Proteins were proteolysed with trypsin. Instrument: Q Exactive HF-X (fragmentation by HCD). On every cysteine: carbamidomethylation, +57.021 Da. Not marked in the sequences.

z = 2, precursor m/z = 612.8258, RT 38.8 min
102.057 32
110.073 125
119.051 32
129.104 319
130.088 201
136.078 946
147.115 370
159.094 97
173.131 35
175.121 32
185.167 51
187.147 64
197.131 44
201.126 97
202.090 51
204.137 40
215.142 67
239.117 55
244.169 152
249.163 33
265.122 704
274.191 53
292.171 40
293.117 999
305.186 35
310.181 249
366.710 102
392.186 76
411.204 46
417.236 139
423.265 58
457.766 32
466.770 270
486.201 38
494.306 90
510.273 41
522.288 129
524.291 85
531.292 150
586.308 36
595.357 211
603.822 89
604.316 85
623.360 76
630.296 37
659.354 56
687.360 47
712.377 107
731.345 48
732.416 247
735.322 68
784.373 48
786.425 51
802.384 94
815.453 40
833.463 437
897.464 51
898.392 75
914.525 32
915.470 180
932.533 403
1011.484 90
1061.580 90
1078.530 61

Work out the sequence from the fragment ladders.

The precursor appears at m/z 612.8258 with charge 2+; its neutral mass is 1223.637 Da.

y-ion ladder, read starting at the C-terminus, from H2O plus a proton (19.018):
y1 147.115: +128.097 = K
y2 310.181: +163.066 = Y
y3 423.265: +113.084 = L/I
y4 494.306: +71.041 = A
y5 595.357: +101.051 = T
y6 732.416: +137.059 = H
y7 833.463: +101.047 = T
y8 932.533: +99.070 = V
y9 1061.580: +129.047 = E
Gap from the last y ion to MH+: 163.06 = Y

b ions, from the N-terminus, starting at a proton (1.007):
b2 293.117: +292.110 = perhaps E + Y (order unknown)
b3 392.186: +99.069 = V
b5 630.296: +238.110 = perhaps H + T (order unknown)
b6 731.345: +101.049 = T
b7 802.384: +71.039 = A
b8 915.470: +113.086 = L/I
b9 1078.530: +163.060 = Y
Remaining mass between the last b ion and MH+ - H2O: 128.10 = K

The sequence assigned to this spectrum is YEVTHTALYK, and its computed mass is 1223.619 Da. Note that the steps do not separate L from I.

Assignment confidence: 0.99
Explained peaks:
* 147.115 = y(1)+
* 310.181 = y(2)+
* 423.265 = y(3)+
* 494.306 = y(4)+
* 595.357 = y(5)+
* 732.416 = y(6)+
* 366.710 = y(6)++
* 833.463 = y(7)+
* 417.236 = y(7)++
* 932.533 = y(8)+
* 466.770 = y(8)++
* 1061.580 = y(9)+
* 531.292 = y(9)++
* 293.117 = b(2)+
* 392.186 = b(3)+
* 630.296 = b(5)+
* 731.345 = b(6)+
* 802.384 = b(7)+
* 915.470 = b(8)+
* 1078.530 = b(9)+
* 129.104 = y(1)-H2O+
* 130.088 = y(1)-NH3+
* 292.171 = y(2)-H2O+
* 815.453 = y(7)-H2O+
* 914.525 = y(8)-H2O+
* 457.766 = y(8)-H2O++
* 522.288 = y(9)-H2O++
* 784.373 = b(7)-H2O+
* 897.464 = b(8)-H2O+
* 265.122 = a(2)+
* 603.822 = prec-H2O++
* 604.316 = prec-NH3++
* 173.131 = int. VT-CO
* 201.126 = int. VT
* 239.117 = int. TH
* 411.204 = int. THTA
* 102.057 = imm. E
* 110.073 = imm. H
* 136.078 = imm. Y